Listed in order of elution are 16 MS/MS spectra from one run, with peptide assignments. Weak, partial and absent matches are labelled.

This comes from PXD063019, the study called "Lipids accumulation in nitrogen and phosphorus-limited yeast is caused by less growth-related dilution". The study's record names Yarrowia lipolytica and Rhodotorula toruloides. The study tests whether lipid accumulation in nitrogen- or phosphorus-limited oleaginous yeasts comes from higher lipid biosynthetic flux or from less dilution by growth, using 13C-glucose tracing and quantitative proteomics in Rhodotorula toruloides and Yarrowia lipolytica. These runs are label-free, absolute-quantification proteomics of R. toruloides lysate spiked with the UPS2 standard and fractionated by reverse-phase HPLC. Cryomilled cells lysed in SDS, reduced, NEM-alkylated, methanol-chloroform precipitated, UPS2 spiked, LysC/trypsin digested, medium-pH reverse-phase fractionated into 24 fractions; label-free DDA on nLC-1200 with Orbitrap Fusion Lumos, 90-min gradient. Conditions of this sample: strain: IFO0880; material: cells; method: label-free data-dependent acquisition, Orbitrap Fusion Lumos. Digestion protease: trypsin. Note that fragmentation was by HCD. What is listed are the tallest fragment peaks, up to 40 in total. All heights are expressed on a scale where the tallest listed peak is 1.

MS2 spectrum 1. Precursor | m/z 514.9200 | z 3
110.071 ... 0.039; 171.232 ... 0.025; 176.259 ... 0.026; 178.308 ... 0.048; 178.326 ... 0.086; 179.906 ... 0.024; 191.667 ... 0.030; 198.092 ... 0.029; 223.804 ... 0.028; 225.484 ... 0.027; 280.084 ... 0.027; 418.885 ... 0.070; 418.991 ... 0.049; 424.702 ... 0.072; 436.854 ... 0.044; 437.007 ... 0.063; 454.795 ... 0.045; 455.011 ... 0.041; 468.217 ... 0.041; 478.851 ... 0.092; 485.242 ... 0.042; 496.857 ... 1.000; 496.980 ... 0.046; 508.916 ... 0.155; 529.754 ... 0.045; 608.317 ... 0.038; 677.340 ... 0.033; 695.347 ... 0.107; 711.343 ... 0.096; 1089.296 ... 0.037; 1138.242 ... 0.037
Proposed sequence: ARQEPEHSSFAQR 90%
Formula: C64H99N23O22 | Error: +3.0 ppm | Explained intensity: 26% | Protein: UAA transporter family-domain containing protein (AAT19DRAFT_10998, A0A2S9ZYP0) | Organism: Rhodotorula toruloides
Peak assignments: 608.317 (y5); 695.347 (y6); 529.754 (y9++); 485.242 (b4); 711.343 (b6); 424.702 (b7++); 468.217 (b8++); 677.340 (y6-H2O); 508.916 (precursor-H2O+++); 110.071 (imm(H))

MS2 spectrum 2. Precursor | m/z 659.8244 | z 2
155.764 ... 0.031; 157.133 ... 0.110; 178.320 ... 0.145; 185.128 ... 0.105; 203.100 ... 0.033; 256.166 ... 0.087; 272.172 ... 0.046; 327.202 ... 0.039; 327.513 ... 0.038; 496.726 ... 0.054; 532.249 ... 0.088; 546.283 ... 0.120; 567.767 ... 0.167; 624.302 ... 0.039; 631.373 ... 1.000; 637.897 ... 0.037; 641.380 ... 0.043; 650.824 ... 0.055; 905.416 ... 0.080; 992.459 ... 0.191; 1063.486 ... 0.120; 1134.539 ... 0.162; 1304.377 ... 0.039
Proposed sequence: ALAASC[+125.0477]STEGRK 90%
Formula: C53H91N17O20S | Error: -0.3 ppm | Explained intensity: 46%
Peak assignments: 905.416 (y7); 992.459 (y8); 496.726 (y8++); 1063.486 (y9); 532.249 (y9++); 1134.539 (y10); 567.767 (y10++); 624.302 (y11++); 185.128 (b2); 256.166 (b3); 327.202 (b4); 157.133 (a2); 650.824 (precursor-H2O++)

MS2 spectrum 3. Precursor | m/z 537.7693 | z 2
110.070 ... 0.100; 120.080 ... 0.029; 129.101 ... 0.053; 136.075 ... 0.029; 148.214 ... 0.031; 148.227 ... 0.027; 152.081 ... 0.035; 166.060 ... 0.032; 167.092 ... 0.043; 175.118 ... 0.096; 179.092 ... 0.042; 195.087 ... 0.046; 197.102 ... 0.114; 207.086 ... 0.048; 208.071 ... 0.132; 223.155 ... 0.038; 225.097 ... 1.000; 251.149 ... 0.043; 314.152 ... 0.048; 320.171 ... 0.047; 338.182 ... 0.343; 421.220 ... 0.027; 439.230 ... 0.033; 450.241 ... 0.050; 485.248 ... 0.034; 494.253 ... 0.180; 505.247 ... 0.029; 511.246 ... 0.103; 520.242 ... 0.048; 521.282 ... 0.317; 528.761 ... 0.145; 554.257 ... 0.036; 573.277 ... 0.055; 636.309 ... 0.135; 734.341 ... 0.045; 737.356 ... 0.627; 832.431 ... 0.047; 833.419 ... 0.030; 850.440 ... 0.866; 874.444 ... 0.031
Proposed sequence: SHLTDAGAFR 99%
Formula: C46H71N15O15 | Error: -1.3 ppm | Explained intensity: 84%
Peak assignments: 175.118 (y1); 450.241 (y4); 521.282 (y5); 636.309 (y6); 737.356 (y7); 850.440 (y8); 494.253 (y9++); 225.097 (b2); 338.182 (b3); 439.230 (b4); 554.257 (b5); 832.431 (y8-H2O); 833.419 (y8-NH3); 485.248 (y9-H2O++); 207.086 (b2-H2O); 320.171 (b3-H2O); 421.220 (b4-H2O); 197.102 (a2); 528.761 (precursor-H2O++); 223.155 (int HL-CO); 251.149 (int HL); 110.070 (imm(H)); 120.080 (imm(F))

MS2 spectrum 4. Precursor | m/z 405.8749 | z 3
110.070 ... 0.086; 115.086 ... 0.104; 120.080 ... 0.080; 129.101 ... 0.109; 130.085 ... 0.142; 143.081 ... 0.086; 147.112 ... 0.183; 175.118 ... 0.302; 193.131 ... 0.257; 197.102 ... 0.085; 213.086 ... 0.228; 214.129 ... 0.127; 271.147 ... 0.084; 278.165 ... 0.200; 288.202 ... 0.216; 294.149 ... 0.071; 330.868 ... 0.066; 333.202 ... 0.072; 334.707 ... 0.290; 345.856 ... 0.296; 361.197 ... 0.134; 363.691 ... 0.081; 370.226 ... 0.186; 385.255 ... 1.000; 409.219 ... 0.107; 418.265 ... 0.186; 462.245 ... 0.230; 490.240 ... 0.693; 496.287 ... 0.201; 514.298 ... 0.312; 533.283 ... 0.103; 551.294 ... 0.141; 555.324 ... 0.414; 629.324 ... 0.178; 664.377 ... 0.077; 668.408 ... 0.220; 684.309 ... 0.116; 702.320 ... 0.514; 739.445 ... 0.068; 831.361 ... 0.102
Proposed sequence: GRFEPDEPIR 99%
Formula: C53H82N16O17 | Error: -1.2 ppm | Explained intensity: 61%
Peak assignments: 175.118 (y1); 288.202 (y2); 385.255 (y3); 193.131 (y3++); 514.298 (y4); 629.324 (y5); 363.691 (y6++); 214.129 (b2); 361.197 (b3); 490.240 (b4); 294.149 (b5++); 702.320 (b6); 831.361 (b7); 496.287 (y4-H2O); 197.102 (b2-NH3); 684.309 (b6-H2O); 333.202 (a3); 462.245 (a4); 213.086 (int PD); 120.080 (imm(F))

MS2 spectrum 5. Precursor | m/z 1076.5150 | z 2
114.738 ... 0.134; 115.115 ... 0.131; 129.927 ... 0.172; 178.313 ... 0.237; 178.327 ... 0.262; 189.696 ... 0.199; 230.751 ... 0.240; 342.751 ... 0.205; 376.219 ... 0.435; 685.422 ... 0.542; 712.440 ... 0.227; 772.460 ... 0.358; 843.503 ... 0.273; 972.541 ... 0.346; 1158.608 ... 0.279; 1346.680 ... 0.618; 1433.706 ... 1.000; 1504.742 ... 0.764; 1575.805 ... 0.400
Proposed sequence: AETSSTAASSTDAEASPVIAASK 90%
Formula: C87H146N24O39 | Error: -1.1 ppm | Explained intensity: 74% | Protein: tRNA pseudouridine synthase 1 (FGENESH: predicted gene_9.132, A0A0K3CKG4) | Organism: Rhodotorula toruloides
Peak assignments: 376.219 (y4); 685.422 (y7); 772.460 (y8); 843.503 (y9); 972.541 (y10); 1158.608 (y12); 1346.680 (y14); 1433.706 (y15); 1504.742 (y16); 1575.805 (y17)

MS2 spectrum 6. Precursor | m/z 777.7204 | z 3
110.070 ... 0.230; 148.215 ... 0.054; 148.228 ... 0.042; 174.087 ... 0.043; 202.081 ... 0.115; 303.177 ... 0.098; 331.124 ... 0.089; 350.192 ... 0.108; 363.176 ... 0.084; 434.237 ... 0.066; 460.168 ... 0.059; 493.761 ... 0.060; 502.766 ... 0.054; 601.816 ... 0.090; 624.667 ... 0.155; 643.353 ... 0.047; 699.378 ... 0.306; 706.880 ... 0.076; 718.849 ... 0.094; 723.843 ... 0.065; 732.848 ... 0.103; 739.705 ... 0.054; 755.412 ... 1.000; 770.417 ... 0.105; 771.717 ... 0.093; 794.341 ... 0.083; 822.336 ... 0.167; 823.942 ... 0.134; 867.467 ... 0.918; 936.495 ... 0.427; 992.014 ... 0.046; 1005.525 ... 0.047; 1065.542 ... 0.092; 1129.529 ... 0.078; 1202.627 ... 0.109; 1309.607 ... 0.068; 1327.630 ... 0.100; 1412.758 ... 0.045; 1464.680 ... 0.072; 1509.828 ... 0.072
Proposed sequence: NSEEPQHPPLPTHPAPLGEQR 99%
Formula: C101H155N31O33 | Error: -0.4 ppm | Explained intensity: 93% | Protein: BY PROTMAP: gi|472582264|gb|EMS19960.1| SH3 domain protein [Rhodosporidium toruloides NP11] gi|647399630|emb|CDR44528.1| RHTO0S09e05622g1_1 [Rhodosporidium toruloides] (FGENESH: predicted gene_11.112, A0A0K3CMR4) | Organism: Rhodotorula toruloides
Peak assignments: 303.177 (y2); 699.378 (y6); 350.192 (y6++); 770.417 (y7); 867.467 (y8); 434.237 (y8++); 502.766 (y9++); 1202.627 (y11); 601.816 (y11++); 1412.758 (y13); 706.880 (y13++); 1509.828 (y14); 755.412 (y14++); 823.942 (y15++); 936.495 (y17++); 1065.542 (y19++); 739.705 (y20+++); 202.081 (b2); 331.124 (b3); 460.168 (b4); 822.336 (b7); 1129.529 (b10); 1327.630 (b12); 1464.680 (b13); 732.848 (b13++); 493.761 (y9-H2O++); 992.014 (y18-H2O++); 1309.607 (b12-H2O); 723.843 (b13-H2O++); 174.087 (a2); 794.341 (a7); 771.717 (precursor-H2O+++); 363.176 (int PQH); 643.353 (int PPLPTH); 110.070 (imm(H))

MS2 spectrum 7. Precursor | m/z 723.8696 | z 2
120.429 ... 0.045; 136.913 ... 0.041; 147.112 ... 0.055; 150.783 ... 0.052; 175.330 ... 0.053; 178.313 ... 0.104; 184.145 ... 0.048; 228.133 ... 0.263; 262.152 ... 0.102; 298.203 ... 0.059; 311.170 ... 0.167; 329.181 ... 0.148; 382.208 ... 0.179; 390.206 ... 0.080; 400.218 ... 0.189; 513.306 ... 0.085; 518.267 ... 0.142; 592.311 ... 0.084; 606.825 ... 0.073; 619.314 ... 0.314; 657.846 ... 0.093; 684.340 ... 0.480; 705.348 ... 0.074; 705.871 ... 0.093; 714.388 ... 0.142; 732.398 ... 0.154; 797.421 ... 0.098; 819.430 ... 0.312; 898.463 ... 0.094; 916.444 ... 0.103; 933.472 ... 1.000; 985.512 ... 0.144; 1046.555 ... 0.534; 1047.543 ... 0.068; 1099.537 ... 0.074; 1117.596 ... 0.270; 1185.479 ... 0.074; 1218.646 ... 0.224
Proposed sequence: FSLNSTIPTSHSR 99%
Formula: C62H99N19O21 | Error: -1.1 ppm | Explained intensity: 18% | Protein: Probable cytosolic iron-sulfur protein assembly protein 1 (FGENESH: predicted gene_3.421, A0A0K3C8P4) | Organism: Rhodotorula toruloides
Peak assignments: 262.152 (y2); 684.340 (y6); 797.421 (y7); 898.463 (y8); 985.512 (y9); 1099.537 (y10); 606.825 (y11++); 390.206 (y7-H2O++)

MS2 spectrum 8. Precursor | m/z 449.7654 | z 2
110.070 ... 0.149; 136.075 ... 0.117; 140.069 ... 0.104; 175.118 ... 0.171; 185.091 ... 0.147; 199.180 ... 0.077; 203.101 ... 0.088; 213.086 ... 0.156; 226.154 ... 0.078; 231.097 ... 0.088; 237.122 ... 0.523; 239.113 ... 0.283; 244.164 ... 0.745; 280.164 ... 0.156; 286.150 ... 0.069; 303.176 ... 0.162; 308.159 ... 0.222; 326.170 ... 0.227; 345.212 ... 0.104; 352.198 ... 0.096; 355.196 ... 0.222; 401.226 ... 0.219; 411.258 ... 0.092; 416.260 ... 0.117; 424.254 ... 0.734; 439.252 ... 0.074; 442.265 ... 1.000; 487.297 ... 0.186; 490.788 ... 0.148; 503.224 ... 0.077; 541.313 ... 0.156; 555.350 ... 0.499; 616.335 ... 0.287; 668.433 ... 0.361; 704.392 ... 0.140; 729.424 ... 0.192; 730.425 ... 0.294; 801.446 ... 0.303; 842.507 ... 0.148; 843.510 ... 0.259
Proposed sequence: ETLLPTPK 99%
Formula: C41H71N9O13 | Error: -1.0 ppm | Explained intensity: 45%
Peak assignments: 244.164 (y2); 345.212 (y3); 442.265 (y4); 555.350 (y5); 668.433 (y6); 231.097 (b2); 226.154 (y2-H2O); 424.254 (y4-H2O); 213.086 (b2-H2O); 326.170 (b3-H2O); 439.252 (b4-H2O); 203.101 (a2)
Apparently also in the isolation window: TYTHIIEAIQR [z=3] - 175.118 (y1); 303.176 (y2); 416.260 (y3); 487.297 (y4); 503.224 (b4); 616.335 (y5); 729.424 (y6); 842.507 (y7)

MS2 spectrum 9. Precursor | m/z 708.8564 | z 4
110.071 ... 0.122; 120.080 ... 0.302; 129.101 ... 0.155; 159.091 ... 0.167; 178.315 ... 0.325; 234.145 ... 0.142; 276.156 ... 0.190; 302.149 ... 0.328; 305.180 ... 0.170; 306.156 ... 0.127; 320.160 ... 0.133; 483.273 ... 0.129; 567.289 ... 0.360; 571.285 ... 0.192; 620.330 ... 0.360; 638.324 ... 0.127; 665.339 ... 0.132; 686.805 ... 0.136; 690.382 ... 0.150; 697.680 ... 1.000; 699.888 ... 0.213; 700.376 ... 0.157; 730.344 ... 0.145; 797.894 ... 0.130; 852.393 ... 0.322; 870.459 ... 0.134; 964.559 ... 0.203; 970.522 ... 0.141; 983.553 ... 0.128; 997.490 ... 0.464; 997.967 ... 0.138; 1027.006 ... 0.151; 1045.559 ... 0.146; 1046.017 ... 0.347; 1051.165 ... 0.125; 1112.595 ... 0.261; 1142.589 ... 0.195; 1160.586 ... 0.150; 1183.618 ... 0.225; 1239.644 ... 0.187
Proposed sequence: LSWGALNPPTSSSSAHPPPPAAAAPAHDK 90%
Formula: C126H190N36O39 | Error: -0.9 ppm | Explained intensity: 46% | Protein: BY PROTMAP: gi|472586274|gb|EMS23802.1| heat shock transcription factor [Rhodosporidium toruloides NP11] gi|647397640|emb|CDR40844.1| RHTO0S05e07866g1_1 [Rhodosporidium toruloides] (FGENESH: predicted gene_12.184, A0A0K3CMF8) | Organism: Rhodotorula toruloides
Peak assignments: 567.289 (y5); 638.324 (y6); 1045.559 (y11); 1142.589 (y12); 1239.644 (y13); 620.330 (y13++); 997.490 (y21++); 665.339 (y21+++); 1046.017 (y22++); 697.680 (y22+++); 1027.006 (b21++); 129.101 (y1-H2O); 306.156 (int AHP); 110.071 (imm(H)); 159.091 (imm(W))
Apparently also in the isolation window: RLDADVISIEASK [z=2] - 234.145 (y2); 305.180 (y3); 571.285 (b5); 983.553 (b9); 1112.595 (b10)

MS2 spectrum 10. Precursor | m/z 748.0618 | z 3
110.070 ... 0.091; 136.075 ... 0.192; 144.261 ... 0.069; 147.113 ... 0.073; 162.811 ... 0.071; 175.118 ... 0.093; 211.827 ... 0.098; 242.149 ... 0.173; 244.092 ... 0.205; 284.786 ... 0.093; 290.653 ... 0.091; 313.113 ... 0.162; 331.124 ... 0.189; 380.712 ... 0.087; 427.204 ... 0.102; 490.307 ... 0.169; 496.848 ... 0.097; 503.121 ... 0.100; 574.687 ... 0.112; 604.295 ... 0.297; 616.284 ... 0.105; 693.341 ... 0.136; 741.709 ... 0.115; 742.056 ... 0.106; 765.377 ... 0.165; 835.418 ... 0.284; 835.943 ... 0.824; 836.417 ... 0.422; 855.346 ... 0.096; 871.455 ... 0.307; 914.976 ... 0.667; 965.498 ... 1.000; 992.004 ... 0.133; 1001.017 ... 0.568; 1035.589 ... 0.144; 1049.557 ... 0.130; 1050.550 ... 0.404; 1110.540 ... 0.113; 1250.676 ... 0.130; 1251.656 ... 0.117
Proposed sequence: GALATSAPRPLPPNGYQAFASR 90%
Formula: C100H156N30O29 | Error: -0.8 ppm | Explained intensity: 54% | Protein: Uncharacterized protein (FGENESH: predicted gene_2.683, A0A0K3C9V5) | Organism: Rhodotorula toruloides
Peak assignments: 175.118 (y1); 1110.540 (y10); 604.295 (y11++); 835.943 (y15++); 871.455 (y16++); 914.976 (y17++); 965.498 (y18++); 1001.017 (y19++); 242.149 (b3); 1035.589 (b11); 992.004 (y19-H2O++); 742.056 (precursor-H2O+++); 136.075 (imm(Y))

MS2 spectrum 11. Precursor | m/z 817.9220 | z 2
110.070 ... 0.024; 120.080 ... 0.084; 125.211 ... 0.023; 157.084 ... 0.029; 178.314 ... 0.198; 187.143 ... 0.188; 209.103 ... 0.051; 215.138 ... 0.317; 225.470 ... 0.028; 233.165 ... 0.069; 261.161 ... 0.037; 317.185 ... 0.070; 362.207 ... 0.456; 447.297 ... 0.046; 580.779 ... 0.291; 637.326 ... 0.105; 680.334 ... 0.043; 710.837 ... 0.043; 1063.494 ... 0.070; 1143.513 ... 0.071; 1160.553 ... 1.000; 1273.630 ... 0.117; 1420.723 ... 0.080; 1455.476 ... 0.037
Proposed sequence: TLFLPSQNLSASNDK 90%
Formula: C71H115N19O25 | Error: -1.0 ppm | Explained intensity: 83%
Peak assignments: 1063.494 (y10); 1160.553 (y11); 580.779 (y11++); 1273.630 (y12); 637.326 (y12++); 1420.723 (y13); 215.138 (b2); 362.207 (b3); 1143.513 (y11-NH3); 187.143 (a2); 233.165 (int LF-CO); 261.161 (int LF); 120.080 (imm(F))

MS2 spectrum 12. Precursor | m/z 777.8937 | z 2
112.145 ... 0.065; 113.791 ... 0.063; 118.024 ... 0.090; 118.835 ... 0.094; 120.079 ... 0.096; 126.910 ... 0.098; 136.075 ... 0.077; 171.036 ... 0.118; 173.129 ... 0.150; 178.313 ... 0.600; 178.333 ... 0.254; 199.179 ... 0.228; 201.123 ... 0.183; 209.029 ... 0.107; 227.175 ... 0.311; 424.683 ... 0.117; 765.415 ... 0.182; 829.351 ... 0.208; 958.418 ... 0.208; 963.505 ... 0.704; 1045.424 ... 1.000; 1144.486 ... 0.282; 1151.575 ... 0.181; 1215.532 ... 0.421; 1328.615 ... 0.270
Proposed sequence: ILLAVSEYDSSAMR 90%
Formula: C67H111N17O23S | Error: -2.0 ppm | Explained intensity: 46%
Peak assignments: 829.351 (y7); 1045.424 (y9); 1144.486 (y10); 1215.532 (y11); 1328.615 (y12); 227.175 (b2); 199.179 (a2); 136.075 (imm(Y))

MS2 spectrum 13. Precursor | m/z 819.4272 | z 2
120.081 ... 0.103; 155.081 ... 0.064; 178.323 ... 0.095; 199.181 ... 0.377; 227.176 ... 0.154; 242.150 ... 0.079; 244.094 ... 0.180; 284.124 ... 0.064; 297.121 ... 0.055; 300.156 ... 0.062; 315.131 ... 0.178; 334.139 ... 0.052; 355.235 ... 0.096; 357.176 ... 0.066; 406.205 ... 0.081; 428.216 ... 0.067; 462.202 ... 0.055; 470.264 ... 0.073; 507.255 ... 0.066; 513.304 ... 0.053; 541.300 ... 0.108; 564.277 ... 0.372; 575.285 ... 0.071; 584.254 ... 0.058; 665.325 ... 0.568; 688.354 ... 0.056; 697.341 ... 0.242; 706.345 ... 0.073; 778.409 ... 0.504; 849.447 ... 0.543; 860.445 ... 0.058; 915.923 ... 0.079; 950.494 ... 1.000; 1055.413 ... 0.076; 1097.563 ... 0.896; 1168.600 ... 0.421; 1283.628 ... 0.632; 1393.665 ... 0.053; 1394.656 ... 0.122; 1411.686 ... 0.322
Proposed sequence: LIQDAFTALTGTGSSR 99%
Formula: C70H116N20O25 | Error: -1.3 ppm | Explained intensity: 91% | Protein: Small ribosomal subunit protein mS23 (FGENESH: predicted gene_2.537, A0A0K3CA25) | Organism: Rhodotorula toruloides
Peak assignments: 406.205 (y4); 507.255 (y5); 564.277 (y6); 665.325 (y7); 778.409 (y8); 849.447 (y9); 950.494 (y10); 1097.563 (y11); 1168.600 (y12); 1283.628 (y13); 1411.686 (y14); 706.345 (y14++); 227.176 (b2); 355.235 (b3); 470.264 (b4); 541.300 (b5); 1393.665 (y14-H2O); 1394.656 (y14-NH3); 697.341 (y14-H2O++); 199.181 (a2); 513.304 (a5); 242.150 (int IQ); 244.094 (int QD); 315.131 (int QDA); 334.139 (int DAF); 357.176 (int IQD); 428.216 (int IQDA); 462.202 (int QDAF); 120.081 (imm(F))

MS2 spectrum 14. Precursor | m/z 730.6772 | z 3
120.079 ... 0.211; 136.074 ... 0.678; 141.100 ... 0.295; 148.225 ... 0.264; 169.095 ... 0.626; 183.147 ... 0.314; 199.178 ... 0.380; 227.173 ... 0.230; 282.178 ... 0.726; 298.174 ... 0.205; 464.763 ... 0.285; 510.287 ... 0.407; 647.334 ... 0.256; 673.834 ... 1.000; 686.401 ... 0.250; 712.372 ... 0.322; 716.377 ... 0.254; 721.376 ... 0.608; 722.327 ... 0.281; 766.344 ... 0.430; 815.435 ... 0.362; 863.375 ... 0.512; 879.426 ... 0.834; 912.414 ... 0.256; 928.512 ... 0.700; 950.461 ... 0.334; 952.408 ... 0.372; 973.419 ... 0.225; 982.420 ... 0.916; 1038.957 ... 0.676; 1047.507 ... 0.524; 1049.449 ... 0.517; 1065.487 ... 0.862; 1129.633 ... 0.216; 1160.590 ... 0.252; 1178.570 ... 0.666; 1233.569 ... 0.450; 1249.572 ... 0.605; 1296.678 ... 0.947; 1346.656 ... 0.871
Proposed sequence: ILEHM[+15.9949]HSSGAEFLMEVTDK 35%; ILEHMHSSGAEFLM[+15.9949]EVTDK 25%
The fragments leave the site open.
Peak assignments for the first candidate: 722.327 (y6); 982.420 (y17++); 1038.957 (y18++); 227.173 (b2); 973.419 (y17-H2O++); 199.178 (a2); 120.079 (imm(F))

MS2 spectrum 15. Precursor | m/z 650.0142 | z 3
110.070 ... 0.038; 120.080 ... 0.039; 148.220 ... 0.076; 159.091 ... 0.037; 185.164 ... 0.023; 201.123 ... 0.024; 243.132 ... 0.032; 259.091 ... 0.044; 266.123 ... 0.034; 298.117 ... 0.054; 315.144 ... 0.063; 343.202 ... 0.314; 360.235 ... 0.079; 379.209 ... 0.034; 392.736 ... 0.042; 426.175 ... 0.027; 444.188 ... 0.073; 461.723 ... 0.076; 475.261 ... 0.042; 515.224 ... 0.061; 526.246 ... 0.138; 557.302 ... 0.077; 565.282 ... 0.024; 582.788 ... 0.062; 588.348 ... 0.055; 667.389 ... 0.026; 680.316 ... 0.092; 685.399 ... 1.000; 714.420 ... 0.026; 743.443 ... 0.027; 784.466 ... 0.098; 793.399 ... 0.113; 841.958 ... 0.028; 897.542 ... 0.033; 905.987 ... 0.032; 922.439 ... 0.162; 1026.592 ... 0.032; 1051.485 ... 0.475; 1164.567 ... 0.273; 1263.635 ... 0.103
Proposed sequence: HQLWDIEELVPLDGRK 99%
Formula: C88H138N24O26 | Error: -0.3 ppm | Explained intensity: 86%
Peak assignments: 360.235 (y3); 475.261 (y4); 588.348 (y5); 685.399 (y6); 343.202 (y6++); 784.466 (y7); 392.736 (y7++); 897.542 (y8); 1026.592 (y9); 841.958 (y14++); 905.987 (y15++); 266.123 (b2); 379.209 (b3); 565.282 (b4); 680.316 (b5); 793.399 (b6); 922.439 (b7); 461.723 (b7++); 1051.485 (b8); 526.246 (b8++); 1164.567 (b9); 582.788 (b9++); 1263.635 (b10); 667.389 (y6-H2O); 243.132 (int IE); 259.091 (int EE); 110.070 (imm(H)); 159.091 (imm(W))

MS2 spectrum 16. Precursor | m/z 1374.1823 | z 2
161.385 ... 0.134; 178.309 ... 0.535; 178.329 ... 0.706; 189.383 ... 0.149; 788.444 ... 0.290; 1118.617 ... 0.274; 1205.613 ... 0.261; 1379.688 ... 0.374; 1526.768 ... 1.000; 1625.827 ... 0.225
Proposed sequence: VLADGTYATETVFSSSSATAAASLEAVK 60%
Peak assignments: 788.444 (y8); 1118.617 (y12); 1205.613 (y13); 1379.688 (y15); 1526.768 (y16); 1625.827 (y17)